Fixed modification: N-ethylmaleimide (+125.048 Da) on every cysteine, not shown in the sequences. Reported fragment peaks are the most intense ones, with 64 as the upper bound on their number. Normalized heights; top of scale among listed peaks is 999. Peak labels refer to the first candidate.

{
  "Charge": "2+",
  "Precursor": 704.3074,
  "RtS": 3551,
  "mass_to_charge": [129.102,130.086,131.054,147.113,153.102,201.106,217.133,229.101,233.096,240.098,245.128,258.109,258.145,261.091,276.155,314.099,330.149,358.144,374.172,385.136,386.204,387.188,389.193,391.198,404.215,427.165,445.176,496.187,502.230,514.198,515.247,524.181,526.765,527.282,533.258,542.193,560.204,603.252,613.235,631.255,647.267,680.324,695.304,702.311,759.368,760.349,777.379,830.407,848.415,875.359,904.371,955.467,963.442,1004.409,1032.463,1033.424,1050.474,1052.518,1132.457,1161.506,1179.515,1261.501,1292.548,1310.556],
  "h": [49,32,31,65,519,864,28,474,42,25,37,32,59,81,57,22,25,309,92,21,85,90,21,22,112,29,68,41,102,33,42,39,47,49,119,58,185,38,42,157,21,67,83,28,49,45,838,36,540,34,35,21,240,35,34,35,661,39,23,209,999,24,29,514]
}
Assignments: 147.113 [y1 +K]; 276.155 [y2 +E]; 404.215 [y3 +Q]; 533.258 [y4 +E]; 680.324 [y5 +F]; 777.379 [y6 +P]; 389.193 [y6^2]; 848.415 [y7 +A]; 963.442 [y8 +D]; 1050.474 [y9 +S]; 1179.515 [y10 +E]; 1310.556 [y11 +M]; 229.101 [b2 +PM]; 358.144 [b3 +E]; 445.176 [b4 +S]; 560.204 [b5 +D]; 875.359 [b8 +APF]; 1004.409 [b9 +E]; 1132.457 [b10 +Q]; 1261.501 [b11 +E]; 129.102 [y1-18]; 130.086 [y1-17]; 258.145 [y2-18]; 386.204 [y3-18]; 387.188 [y3-17]; 515.247 [y4-18]; 759.368 [y6-18]; 760.349 [y6-17]; 830.407 [y7-18]; 1032.463 [y9-18]; 1161.506 [y10-18]; 1292.548 [y11-18]; 647.267 [y11-17^2]; 427.165 [b4-18]; 542.193 [b5-18]; 613.235 [b6-18]; 201.106 [a2]; 330.149 [a3]; 695.304 [prec-18^2]; 217.133 [internal PF-28]; 233.096 [internal ME-28]; 240.098 [internal EQ-18]; 245.128 [internal PF]; 258.109 [internal EQ]; 261.091 [internal ME]; 374.172 [internal PFE]; 502.230 [internal PFEQ]
Call: PMESDAPFEQEK [near certain]
Formula: C60H90N14O23S | Calculated mass: 1406.6024 Da | Backbone bonds with an ion: 11 of 11 | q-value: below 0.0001 | Order not fixed by the main ion series: none

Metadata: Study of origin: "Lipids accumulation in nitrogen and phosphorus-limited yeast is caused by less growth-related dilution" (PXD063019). Organisms in this study: Yarrowia lipolytica and Rhodotorula toruloides. Recorded for this sample: strain: IFO0880; material: cells; method: label-free data-dependent acquisition, Orbitrap Fusion Lumos. The protein sample was treated with trypsin for digestion. Spectra were acquired by HCD fragmentation.